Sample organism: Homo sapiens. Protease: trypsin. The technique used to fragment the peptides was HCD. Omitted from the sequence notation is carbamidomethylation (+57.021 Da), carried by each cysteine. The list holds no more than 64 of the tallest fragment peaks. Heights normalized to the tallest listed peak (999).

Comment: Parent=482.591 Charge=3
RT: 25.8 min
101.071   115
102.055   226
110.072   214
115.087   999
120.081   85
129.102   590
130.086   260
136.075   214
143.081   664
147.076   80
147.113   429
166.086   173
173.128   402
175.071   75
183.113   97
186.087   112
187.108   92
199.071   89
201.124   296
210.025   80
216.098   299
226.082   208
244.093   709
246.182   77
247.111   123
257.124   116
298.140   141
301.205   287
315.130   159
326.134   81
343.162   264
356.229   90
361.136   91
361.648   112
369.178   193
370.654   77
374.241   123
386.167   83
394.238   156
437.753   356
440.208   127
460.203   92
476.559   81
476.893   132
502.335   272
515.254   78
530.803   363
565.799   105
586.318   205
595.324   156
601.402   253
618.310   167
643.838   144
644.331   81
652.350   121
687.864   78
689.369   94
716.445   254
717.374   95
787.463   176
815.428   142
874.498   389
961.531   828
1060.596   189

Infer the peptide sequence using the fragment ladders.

The precursor at m/z 482.591, charge 3+, has a neutral mass of 1444.751 Da.

y ions in order from the C-terminus, measured from water plus a proton (19.018):
y1 147.113: +128.095 = K
y2 246.182: +99.069 = V
y3 374.241: +128.059 = Q
y4 502.335: +128.094 = K
y5 601.402: +99.067 = V
y? 787.463: +186.061 = a gap that may be W, or A + D, or E + G (this step gives no order)
y? 874.498: +87.035 = S
y? 961.531: +87.033 = S
y? 1060.596: +99.065 = V
Gap from the last y ion to MH+: 385.16 = an unassigned stretch

b series, reading in from the N-terminus, initial value a proton (1.007):
b2 143.081: +142.074 = possibly A + A
b3 257.124: +114.043 = N
b4 386.167: +129.043 = E

Combined: [142.074]NEVSS[186.061]VKQVK. These steps give only the mass of each gap.

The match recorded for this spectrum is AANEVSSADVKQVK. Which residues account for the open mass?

AA accounts for the 142.074 gap (calc. 142.074).
AD accounts for the 186.061 gap (calc. 186.064).
Calculated mass 1444.752 Da; observed 1444.751 Da.

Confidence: very high
Peak labels: 147.11: y1; 246.18: y2; 374.24: y3; 502.34: y4; 601.40: y5; 301.21: y5²⁺; 787.46: y7; 394.24: y7²⁺; 874.50: y8; 437.75: y8²⁺; 961.53: y9; 1060.60: y10; 530.80: y10²⁺; 595.32: y11²⁺; 652.35: y12²⁺; 687.86: y13²⁺; 143.08: b2; 257.12: b3; 386.17: b4; 129.10: y1-H2O; 130.09: y1-NH3; 356.23: y3-H2O; 586.32: y11-H2O²⁺; 643.84: y12-NH3²⁺; 115.09: a2; 147.08: internal SS-CO; 175.07: internal SS; 186.09: internal AN; 187.11: internal VS; 216.10: internal NE-CO; 226.08: internal NE-H2O; 244.09: internal NE; 315.13: internal ANE; 343.16: internal NEV; 361.14: internal SSAD; 101.07: Q immonium; 102.06: E immonium